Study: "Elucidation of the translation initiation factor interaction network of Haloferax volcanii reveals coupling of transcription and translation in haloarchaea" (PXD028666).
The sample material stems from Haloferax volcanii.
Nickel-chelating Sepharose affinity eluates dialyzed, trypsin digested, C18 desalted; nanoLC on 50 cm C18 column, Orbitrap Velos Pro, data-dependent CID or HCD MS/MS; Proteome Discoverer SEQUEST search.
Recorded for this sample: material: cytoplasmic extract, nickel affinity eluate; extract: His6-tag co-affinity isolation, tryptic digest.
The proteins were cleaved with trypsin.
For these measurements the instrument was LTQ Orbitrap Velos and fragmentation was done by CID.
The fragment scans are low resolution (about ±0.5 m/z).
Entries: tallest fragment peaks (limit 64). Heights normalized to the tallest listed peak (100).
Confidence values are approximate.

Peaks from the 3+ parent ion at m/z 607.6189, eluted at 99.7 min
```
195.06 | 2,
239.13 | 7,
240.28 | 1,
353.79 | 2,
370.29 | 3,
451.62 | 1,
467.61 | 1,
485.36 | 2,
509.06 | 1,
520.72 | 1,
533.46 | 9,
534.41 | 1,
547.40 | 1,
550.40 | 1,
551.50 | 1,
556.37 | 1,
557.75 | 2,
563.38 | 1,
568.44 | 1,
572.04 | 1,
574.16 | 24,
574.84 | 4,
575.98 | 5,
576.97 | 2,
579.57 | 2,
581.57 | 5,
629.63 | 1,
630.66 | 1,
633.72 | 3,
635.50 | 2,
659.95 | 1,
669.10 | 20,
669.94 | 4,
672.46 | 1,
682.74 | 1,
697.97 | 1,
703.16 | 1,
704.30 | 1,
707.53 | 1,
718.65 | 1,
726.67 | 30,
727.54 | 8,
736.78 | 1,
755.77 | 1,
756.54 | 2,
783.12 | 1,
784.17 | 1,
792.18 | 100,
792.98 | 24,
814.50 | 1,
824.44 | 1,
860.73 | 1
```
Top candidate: THMDAAEMVERVFER
Confidence in the match: 99%
PTMs: none
Elemental formula: C76H121N23O25S2
Theoretical neutral mass: 1819.8345 Da
Intensity explained: 66%
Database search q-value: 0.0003
From protein: HD domain-containing protein (FQA18_16335, A0A558G785)
Protein's organism: Haloferax volcanii
Residues whose order the peaks leave open: A6-R15
Identified fragments: 239.13 b2; 370.29 b3; 533.46 y8^2+ or y4-NH3; 574.16 y14^3+; 633.72 y10^2+; 669.10 y11^2+; 726.67 y12^2+; 792.18 y13^2+